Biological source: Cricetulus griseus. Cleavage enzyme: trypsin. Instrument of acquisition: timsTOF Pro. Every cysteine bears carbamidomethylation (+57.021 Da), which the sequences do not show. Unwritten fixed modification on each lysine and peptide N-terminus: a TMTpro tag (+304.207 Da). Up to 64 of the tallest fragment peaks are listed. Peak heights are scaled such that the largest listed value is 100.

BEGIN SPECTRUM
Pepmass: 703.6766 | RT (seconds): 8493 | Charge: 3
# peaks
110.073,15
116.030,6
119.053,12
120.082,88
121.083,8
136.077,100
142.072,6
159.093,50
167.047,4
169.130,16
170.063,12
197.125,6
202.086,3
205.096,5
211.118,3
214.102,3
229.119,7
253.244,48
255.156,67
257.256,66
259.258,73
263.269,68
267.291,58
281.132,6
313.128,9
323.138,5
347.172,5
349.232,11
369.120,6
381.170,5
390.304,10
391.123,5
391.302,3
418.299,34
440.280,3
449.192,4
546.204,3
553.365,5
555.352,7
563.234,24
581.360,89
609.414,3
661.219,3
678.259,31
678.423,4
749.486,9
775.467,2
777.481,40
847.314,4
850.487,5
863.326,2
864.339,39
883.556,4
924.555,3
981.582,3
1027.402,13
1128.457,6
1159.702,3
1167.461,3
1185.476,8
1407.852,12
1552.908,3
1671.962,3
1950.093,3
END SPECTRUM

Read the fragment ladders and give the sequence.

Neutral precursor mass: 2108.008 Da, from m/z 703.6766 at charge 3+.

y ladder, starting at 19.018 for water plus a proton, read from the C-terminus:
y(n) 449.192: +430.174 = a stretch of undetermined residues
y(n) 563.234: +114.042 = N
y(n) 678.259: +115.025 = D
y(n) 864.339: +186.080 = W
y(n) 1027.402: +163.063 = Y
y(n) 1128.457: +101.055 = T
y(n) 1185.476: +57.019 = G
Last y ion to MH+: 923.54 = a stretch of undetermined residues

b ions in order from the N-terminus, measured from a proton (1.007):
b1 418.299: +417.292 = L/I with the terminal +304.21
b2 581.360: +163.061 = Y
b3 678.423: +97.063 = P
b4 777.481: +99.058 = V
b5 924.555: +147.074 = F
b6 981.582: +57.027 = G

Together the steps give LYPVFGTYWDN<gap 430.174>, with each open stretch written as its mass. I and L are not distinguished.

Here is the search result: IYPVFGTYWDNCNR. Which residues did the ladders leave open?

Gap 430.174 -> C(cam)NR (430.175)
Total: 2108.011 Da calculated, 2108.008 Da from the precursor.

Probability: 99%
Peak identities: immonium F (120.08), immonium Y (136.08), immonium W (159.09), int FG (205.10), a1 (390.30), b1 (418.30), y3 (449.19), y4-NH3 (546.20), a2 (553.37), y4 (563.23), b2 (581.36), y5 (678.26), b3 (678.42), a4 (749.49), b4 (777.48), y6-NH3 (847.31), y6 (864.34), b5 (924.56), b6 (981.58), y7 (1027.40), y8 (1128.46), y9-H2O (1167.46), y9 (1185.48)